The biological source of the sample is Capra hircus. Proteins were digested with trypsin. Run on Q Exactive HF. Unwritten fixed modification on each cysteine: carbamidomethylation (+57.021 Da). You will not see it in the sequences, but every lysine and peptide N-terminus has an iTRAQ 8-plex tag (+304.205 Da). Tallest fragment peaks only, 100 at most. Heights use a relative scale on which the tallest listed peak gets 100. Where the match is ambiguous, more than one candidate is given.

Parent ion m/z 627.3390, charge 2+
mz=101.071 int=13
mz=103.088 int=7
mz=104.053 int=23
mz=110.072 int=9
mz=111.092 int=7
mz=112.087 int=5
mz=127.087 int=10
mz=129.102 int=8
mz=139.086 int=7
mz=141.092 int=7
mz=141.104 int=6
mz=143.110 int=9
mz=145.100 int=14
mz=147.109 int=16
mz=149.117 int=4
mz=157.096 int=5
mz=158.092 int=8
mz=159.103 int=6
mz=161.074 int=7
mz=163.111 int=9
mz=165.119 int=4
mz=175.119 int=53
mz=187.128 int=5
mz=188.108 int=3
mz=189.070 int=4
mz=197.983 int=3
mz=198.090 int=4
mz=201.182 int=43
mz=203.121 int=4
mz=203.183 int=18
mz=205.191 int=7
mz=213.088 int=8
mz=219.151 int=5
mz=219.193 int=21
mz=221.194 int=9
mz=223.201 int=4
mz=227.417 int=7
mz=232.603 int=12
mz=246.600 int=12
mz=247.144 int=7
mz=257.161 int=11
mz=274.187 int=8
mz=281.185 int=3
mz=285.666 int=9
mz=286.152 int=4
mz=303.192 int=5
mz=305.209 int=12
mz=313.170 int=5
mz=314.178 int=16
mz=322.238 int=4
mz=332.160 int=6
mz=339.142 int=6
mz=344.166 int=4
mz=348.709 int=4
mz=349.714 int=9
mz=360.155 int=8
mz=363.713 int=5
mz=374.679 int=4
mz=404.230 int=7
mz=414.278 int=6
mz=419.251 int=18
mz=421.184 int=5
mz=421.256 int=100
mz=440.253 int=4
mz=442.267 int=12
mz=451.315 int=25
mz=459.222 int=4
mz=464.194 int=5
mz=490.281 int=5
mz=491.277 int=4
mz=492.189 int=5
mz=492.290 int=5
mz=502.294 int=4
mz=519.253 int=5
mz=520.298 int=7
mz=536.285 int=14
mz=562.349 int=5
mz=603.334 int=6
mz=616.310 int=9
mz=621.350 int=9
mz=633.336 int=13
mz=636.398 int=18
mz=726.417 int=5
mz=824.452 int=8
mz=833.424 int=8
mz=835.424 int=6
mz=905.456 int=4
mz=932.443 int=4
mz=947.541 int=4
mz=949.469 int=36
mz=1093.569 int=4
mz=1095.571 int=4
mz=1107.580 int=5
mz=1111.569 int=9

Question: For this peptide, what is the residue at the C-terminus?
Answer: R = arginine.

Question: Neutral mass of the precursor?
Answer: The m/z less the proton mass (1.00728), all multiplied by 2, is 1252.663 Da.

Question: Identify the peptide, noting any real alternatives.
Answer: NTTPN(deam)FVR (confident, 99%)

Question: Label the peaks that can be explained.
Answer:
112.087	imm R-NH3
158.092	y1-NH3
175.119	y1
257.161	y2-NH3
274.187	y2
360.155	internal PN(deam)F
404.230	y3-NH3
419.251	b1
421.256	y3
459.222	internal PN(deam)FV
502.294	b2-H2O
519.253	y4-NH3
520.298	b2
536.285	y4
603.334	b3-H2O
616.310	y5-NH3
621.350	b3
633.336	y5
833.424	b5
835.424	y7